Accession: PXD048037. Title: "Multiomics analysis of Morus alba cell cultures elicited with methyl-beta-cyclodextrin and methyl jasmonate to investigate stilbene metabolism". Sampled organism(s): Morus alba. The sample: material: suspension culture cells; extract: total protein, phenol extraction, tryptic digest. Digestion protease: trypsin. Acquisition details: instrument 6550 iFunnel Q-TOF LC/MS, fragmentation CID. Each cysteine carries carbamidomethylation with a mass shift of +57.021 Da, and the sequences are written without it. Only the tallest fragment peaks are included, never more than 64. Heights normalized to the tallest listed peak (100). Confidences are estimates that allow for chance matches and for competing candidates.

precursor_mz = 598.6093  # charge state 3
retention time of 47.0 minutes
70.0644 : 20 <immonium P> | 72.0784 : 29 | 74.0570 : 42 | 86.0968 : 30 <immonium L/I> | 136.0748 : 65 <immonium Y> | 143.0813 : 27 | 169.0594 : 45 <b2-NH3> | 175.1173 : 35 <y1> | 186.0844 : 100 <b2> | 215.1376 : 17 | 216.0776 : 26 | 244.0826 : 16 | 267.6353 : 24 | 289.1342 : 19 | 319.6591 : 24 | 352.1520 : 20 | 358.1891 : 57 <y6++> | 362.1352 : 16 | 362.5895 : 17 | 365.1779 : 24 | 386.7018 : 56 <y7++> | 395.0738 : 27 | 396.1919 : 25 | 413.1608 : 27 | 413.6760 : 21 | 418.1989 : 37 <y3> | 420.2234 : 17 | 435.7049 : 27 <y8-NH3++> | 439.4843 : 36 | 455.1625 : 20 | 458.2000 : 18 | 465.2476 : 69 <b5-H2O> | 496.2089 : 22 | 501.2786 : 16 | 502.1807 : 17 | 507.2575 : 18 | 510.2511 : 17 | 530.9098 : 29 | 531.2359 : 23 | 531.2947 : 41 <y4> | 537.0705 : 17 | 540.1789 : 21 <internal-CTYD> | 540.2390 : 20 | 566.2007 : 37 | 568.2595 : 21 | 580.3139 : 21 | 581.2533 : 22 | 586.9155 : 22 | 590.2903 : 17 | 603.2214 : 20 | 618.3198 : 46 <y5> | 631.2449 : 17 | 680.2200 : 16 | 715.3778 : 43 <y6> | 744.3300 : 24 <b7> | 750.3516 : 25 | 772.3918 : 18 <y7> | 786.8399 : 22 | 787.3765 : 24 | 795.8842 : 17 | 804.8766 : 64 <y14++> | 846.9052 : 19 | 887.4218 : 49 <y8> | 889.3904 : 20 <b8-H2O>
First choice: ANPSICTYDGPSINER
Conf.: very strong
Mods: only the fixed ones
Mass error: +0.6 ppm
Matched intensity: 47%
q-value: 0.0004
Source protein: Stilbene synthase 6 (STS6, A0A1B2LQT2)
Location: 85-100
Neutral mass: 1792.806 Da
Stretches of unproven order: A1-N2, P3-T7, N14-E15